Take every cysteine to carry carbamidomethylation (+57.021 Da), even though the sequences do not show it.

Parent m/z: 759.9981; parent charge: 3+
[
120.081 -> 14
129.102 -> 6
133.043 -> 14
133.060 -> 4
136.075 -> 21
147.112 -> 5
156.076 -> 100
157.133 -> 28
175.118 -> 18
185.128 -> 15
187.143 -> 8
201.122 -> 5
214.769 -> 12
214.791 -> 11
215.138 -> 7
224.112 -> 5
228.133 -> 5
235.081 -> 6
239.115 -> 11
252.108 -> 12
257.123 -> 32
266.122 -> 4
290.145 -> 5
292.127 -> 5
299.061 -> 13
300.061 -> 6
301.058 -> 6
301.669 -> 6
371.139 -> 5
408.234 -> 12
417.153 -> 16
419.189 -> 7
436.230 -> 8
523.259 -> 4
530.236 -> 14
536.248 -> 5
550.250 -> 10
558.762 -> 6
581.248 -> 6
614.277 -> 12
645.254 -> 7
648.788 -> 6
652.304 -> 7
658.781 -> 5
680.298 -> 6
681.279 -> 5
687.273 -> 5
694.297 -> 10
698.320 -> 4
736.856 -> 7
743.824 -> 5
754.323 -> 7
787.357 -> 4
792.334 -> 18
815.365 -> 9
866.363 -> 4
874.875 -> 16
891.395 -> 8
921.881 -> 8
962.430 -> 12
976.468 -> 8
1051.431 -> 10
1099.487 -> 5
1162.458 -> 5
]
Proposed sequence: ALNHSEYFHQCVFDLCTH [99%]
Modifications: only the fixed ones
Bonds covered: 15 of 17
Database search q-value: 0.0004
Cleavage: one end was not made by the enzyme
Marked peaks: y1 = 156.076 | y2 = 257.123 | a2 = 157.133 | Y immonium = 136.075 | y6 = 792.334 | y3 = 417.153 | b14++ = 874.875 | b2 = 185.128 | F immonium = 120.081 | y4 = 530.236 | C(cam) immonium = 133.043 | a4 = 408.234 | b10++ = 614.277 | b8 = 962.430 | int(NH) = 252.108 | y2-H2O = 239.115 | b9++ = 550.250 | b11++ = 694.297 | y8 = 1051.431 | b7 = 815.365 | y7 = 891.395 | y14++ = 921.881 | b4 = 436.230 | precursor-NH3+++ = 754.323 | y5 = 645.254 | b6 = 652.304 | y9-H2O++ = 581.248 | y9-NH3 = 1162.458 | int(NH-CO) = 224.112 | int(LN) = 228.133 | y10++ = 658.781 | b12++ = 743.824 | b9 = 1099.487 | b5 = 523.259 | b14-NH3++ = 866.363 | int(HQ) = 266.122

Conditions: Sample organism: Mus musculus. Sample conditions: material: prostate tissue small extracellular vesicles; extract: ultracentrifugation with iodixanol density cushion. The enzyme used for digestion was trypsin. Instrument and fragmentation method: Q Exactive HF, HCD.